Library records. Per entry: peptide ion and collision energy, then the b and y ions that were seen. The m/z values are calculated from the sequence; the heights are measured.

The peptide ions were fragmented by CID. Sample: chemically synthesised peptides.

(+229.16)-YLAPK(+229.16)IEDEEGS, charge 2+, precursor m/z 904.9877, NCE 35
393.234;15.00 b1
506.318;21.00 b2
568.288;2.00 y8 2+
572.878;8.00 b6 2+
577.355;23.00 b3
616.814;2.00 y9 2+
637.400;18.99 b7 2+
652.333;1.00 y10 2+
665.226;4.00 y6
674.407;1.00 b4
694.913;100.00 b8 2+
708.875;1.00 y11 2+
759.434;26.00 b9 2+
778.310;6.00 y7
823.956;52.00 b10 2+
852.466;48.00 b11 2+
1031.665;3.00 b5
1135.568;3.00 y8
1144.749;2.00 b6
1232.621;31.01 y9
1303.658;13.00 y10
1388.819;1.00 b8
1416.742;10.00 y11

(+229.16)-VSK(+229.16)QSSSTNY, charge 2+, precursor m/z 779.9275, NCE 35
296.124;1.00 y2
329.239;4.00 b1
416.271;3.00 b2
494.813;5.00 b5 2+
538.329;7.00 b6 2+
571.236;3.00 y5
572.296;4.00 y8 2+
581.845;12.00 b7 2+
615.812;8.00 y9 2+
632.369;33.01 b8 2+
658.268;2.00 y6
689.391;100.00 b9 2+
773.529;1.00 b3
901.587;2.00 b4
988.619;2.00 b5
1075.651;1.00 b6
1143.584;2.00 y8
1162.683;1.00 b7
1230.616;9.00 y9
1263.731;1.00 b8

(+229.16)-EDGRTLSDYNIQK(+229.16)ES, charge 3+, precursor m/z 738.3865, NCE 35
344.185;4.44 b4 2+
359.213;4.44 b1
474.240;26.66 b2
494.767;2.22 b7 2+
552.280;100.00 b8 2+
592.350;8.89 y3
633.812;6.67 b9 2+
687.362;8.89 b4
690.833;22.22 b10 2+
720.409;20.00 y4
747.375;4.44 b11 2+
811.405;8.89 b12 2+
833.493;8.89 y5
870.460;53.32 y13 2+
901.494;2.22 b6
927.973;2.22 y14 2+
947.536;6.67 y6
1103.553;4.44 b8
1110.599;35.55 y7